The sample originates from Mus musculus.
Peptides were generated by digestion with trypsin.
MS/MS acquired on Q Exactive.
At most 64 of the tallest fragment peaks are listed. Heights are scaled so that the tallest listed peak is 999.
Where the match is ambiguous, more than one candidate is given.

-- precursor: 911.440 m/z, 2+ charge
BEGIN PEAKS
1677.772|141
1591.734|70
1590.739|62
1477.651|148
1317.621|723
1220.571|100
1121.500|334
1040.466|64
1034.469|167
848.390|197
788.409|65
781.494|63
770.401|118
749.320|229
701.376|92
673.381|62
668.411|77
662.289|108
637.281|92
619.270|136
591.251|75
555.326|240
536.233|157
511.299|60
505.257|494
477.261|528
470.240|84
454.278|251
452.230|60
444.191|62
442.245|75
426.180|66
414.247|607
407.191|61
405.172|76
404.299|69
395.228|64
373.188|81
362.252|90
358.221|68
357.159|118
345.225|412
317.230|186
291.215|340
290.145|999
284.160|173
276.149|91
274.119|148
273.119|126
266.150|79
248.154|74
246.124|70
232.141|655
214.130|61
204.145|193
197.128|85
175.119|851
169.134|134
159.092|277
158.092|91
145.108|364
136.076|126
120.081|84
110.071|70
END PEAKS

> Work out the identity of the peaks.
y1+ 175.119, y2+ 290.145, y3+ 405.172, y4+ 591.251, y5+ 662.289, y6+ 749.320, y7+ 848.390, y8+ 1034.469, y9+ 1121.500, y10+ 1220.571, y11+ 1317.621, y12+ 1477.651, y13+ 1590.739, b1+ 232.141, b2+ 345.225, b3+ 505.257, b5+ 701.376, b6+ 788.409, y1-NH3+ 158.092, y2-NH3+ 273.119, b6-H2O+ 770.401, a1+ 204.145, a2+ 317.230, a3+ 477.261, a5+ 673.381, int PV-CO 169.134, int PV 197.128, int SW-CO 246.124, int PVS-H2O 266.150, int SW 274.119, int PVS 284.160, int C[Carbamidomethyl]PV 357.159, int VSW 373.188, int C[Carbamidomethyl]PVS 444.191, int LC[Carbamidomethyl]PV 470.240, immonium W 159.092, whole tag 145.108, y13+ isotope 1591.734

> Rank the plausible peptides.
1. [iTRAQ4plex]-SLC[Carbamidomethyl]PVSWVSAWDDR (confidence 99%)

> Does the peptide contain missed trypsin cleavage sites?
There are none.

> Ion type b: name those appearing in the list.
b1, b2, b3, b5 and b6.

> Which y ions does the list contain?
y1, y2, y3, y4, y5, y6, y7, y8, y9, y10, y11, y12 and y13.